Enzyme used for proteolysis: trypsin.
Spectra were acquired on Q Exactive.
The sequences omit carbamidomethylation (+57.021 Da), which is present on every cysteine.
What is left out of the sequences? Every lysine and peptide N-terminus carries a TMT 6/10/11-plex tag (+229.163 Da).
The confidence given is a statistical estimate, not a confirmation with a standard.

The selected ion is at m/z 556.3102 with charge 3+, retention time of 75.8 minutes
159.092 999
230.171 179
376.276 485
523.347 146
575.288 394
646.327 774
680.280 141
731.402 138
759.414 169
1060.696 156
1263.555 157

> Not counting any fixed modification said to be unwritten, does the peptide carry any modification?
Nope.

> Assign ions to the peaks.
y1 +K 376.276
y2 +F 523.347
b3 +DTE 575.288
b4 +A 646.327
b5 +I 759.414
imm W 159.092
intact tag 230.171

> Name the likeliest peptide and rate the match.
DTEAIWAQFK
Posterior probability: 0.99